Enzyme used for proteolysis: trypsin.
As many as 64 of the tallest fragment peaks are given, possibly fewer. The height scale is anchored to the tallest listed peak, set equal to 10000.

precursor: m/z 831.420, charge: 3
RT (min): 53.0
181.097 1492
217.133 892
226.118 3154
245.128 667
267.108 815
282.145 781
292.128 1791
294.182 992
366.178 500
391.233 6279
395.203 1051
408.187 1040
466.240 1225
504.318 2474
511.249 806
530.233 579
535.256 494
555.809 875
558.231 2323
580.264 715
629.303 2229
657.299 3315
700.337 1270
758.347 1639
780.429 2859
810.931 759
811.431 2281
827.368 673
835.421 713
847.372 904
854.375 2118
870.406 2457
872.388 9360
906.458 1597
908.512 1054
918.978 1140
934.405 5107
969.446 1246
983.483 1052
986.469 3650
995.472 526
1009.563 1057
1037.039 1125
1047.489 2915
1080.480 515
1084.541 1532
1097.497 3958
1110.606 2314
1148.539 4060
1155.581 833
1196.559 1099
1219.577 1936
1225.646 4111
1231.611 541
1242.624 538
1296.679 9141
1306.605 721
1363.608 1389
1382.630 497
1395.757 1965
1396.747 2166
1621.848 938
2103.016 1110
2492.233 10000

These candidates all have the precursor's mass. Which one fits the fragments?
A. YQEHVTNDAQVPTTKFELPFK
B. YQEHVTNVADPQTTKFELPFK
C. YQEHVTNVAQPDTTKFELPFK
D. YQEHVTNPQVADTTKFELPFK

Candidate D: YQEHVTNPQVADTTKFELPFK.

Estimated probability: 99%
Fragment matches: 2492.233 [parent] | 872.388 [b7] | 1296.679 [y11] | 391.233 [y3] | 1225.646 [y10] | 1097.497 [b9] | 986.469 [b17-NH3++] | 657.299 [b5] | 226.118 [internal PQ] | 780.429 [y6] | 504.318 [y4] | 558.231 [b4] | 1110.606 [y9] | 854.375 [b7-H2O] | 1395.757 [y12] | 292.128 [b2] | 758.347 [b6] | 969.446 [b8] | 1196.559 [b10] | 1009.563 [y8] | 908.512 [y7] | 294.182 [y2] | 217.133 [internal PF-CO] | 555.809 [y9++] | 267.108 [internal EH] | 511.249 [internal PQVAD] | 810.931 [y14++] | 245.128 [internal PF] | 530.233 [a4] | 1080.480 [b9-NH3] | 366.178 [internal EHV] | 1382.630 [b12]
Probable second peptide in the scan: EGLGSATLSM(ox)AYAGYR [z=2] - 395.203 [y3] | 466.240 [y4] | 629.303 [y5] | 700.337 [y6] | 847.372 [y7] | 934.405 [y8] | 1047.489 [y9] | 1148.539 [y10] | 1219.577 [y11] | 1306.605 [y12]